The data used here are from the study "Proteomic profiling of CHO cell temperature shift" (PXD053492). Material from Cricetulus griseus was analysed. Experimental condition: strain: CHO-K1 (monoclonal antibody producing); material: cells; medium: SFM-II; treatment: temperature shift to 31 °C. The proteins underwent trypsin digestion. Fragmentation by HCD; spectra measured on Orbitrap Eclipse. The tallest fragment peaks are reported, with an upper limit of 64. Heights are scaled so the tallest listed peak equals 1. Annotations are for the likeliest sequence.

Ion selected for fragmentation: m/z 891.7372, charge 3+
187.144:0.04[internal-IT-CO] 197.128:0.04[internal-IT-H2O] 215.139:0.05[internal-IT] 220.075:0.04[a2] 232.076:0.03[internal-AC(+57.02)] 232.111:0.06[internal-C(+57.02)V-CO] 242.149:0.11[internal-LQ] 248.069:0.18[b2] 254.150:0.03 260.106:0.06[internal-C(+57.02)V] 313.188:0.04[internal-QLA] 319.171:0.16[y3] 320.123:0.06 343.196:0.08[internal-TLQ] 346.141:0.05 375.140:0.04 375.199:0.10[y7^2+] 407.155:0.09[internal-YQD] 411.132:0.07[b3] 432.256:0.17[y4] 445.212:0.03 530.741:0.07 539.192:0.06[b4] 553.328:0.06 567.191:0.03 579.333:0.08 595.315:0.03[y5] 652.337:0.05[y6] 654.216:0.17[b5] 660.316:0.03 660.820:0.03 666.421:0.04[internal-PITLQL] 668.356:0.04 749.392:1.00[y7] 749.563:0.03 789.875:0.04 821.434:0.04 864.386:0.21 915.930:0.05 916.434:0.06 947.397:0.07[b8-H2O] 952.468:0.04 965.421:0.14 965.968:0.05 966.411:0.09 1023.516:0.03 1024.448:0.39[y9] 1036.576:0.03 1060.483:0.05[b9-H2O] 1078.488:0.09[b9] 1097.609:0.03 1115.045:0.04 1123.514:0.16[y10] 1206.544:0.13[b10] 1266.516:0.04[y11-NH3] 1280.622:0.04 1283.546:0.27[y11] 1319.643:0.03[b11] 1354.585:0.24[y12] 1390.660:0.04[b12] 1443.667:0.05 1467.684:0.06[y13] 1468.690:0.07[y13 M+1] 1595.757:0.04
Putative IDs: {"SC(+57.02)YQDPITLQLAC(+57.02)VC(+57.02)DPGYIGSR": "99%"}
Explained intensity: 73%
Backbone bonds with an ion: 15 of 22
Measured neutral mass: 2672.190 Da